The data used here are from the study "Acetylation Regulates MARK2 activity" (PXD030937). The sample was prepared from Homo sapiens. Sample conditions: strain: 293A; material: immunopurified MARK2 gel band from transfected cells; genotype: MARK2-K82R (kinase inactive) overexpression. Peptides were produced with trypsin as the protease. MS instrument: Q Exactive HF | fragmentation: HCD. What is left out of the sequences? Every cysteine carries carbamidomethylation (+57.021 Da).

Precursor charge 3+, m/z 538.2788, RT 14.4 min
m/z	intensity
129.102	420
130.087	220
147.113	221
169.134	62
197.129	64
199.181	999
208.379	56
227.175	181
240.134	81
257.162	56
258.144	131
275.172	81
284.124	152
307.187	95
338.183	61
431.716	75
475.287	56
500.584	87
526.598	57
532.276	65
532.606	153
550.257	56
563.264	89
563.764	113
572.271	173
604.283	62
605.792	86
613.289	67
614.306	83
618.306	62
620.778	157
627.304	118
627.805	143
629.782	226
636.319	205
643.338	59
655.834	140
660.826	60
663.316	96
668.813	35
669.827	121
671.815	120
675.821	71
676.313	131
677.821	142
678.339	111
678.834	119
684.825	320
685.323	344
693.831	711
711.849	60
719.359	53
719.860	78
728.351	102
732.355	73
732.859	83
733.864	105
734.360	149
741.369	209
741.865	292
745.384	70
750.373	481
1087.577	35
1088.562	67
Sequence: no confident match
Observed mass: 1611.815 Da